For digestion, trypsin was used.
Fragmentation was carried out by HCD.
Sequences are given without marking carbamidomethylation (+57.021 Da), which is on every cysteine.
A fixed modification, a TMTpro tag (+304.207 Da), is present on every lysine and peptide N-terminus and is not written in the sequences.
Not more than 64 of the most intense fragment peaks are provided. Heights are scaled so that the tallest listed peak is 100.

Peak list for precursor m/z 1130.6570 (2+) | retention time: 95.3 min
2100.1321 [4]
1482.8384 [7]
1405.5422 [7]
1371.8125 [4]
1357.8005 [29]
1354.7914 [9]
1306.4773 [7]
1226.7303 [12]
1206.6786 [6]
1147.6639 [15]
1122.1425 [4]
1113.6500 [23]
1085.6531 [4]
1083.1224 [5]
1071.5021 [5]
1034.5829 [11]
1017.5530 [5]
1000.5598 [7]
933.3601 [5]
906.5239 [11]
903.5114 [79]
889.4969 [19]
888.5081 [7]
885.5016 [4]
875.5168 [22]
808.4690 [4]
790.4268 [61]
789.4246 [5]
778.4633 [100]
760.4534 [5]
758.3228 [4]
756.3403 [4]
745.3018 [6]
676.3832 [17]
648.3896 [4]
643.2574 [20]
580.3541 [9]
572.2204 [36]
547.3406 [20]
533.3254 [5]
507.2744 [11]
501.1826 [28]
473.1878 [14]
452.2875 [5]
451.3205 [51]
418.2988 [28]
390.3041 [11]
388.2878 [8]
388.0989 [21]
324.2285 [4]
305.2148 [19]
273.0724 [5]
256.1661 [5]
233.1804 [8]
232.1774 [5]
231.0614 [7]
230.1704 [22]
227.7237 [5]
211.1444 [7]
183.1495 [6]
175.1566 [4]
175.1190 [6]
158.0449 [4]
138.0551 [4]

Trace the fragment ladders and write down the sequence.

The neutral mass is 2259.299 Da for the 2+ precursor at m/z 1130.6570.

The y series is read from the C-terminus and starts from water plus a proton (19.018):
y1 451.3205: +432.3027 = K(+304.21)
y 778.4633: +327.1428 = a stretch that the mass alone does not identify
y 906.5239: +128.0606 = Q
y 1034.5829: +128.0590 = Q
y 1147.6639: +113.0810 = L/I
y 1357.8005: +210.1366 = a gap that fits L/I + P (order open)
From the last y ion to the intact peptide (MH+): 902.51 = a stretch that the mass alone does not identify

The b series goes from the N-terminus, and its starting value is a proton (1.007):
b1 418.2988: +417.2915 = L/I with the terminal +304.21
b2 547.3406: +129.0418 = E
b3 676.3832: +129.0426 = E
b4 790.4268: +114.0436 = N
b5 903.5114: +113.0846 = L/I
b6 1000.5598: +97.0484 = P
b7 1113.6500: +113.0902 = L/I
b8 1226.7303: +113.0803 = L/I
b9 1354.7914: +128.0611 = Q
b10 1482.8384: +128.0470 = Q

Combined: LEENLPLLQQ[327.1428 Da]K. These steps give only the mass of each gap. L = Leu or Ile.

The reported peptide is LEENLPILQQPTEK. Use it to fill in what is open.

327.1428: PTE, 327.143 by calculation
Total: 2259.297 Da calculated, 2259.299 Da from the precursor.

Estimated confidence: very strong, 99%
Ions assigned: 183.1495 is internal-LP-CO; 211.1444 is internal-LP; 305.2148 is intact tag; 324.2285 is internal-LPI; 390.3041 is a1; 418.2988 is b1; 451.3205 is y1; 452.2875 is internal-PILQ; 547.3406 is b2; 648.3896 is a3; 676.3832 is b3; 760.4534 is y4-H2O; 778.4633 is y4; 790.4268 is b4; 875.5168 is a5; 885.5016 is b5-H2O; 888.5081 is y5-H2O; 889.4969 is y5-NH3; 903.5114 is b5; 906.5239 is y5; 1000.5598 is b6; 1017.5530 is y6-NH3; 1034.5829 is y6; 1085.6531 is a7; 1113.6500 is b7; 1122.1425 is parent-NH3^2; 1147.6639 is y7; 1226.7303 is b8; 1354.7914 is b9; 1357.8005 is y9; 1482.8384 is b10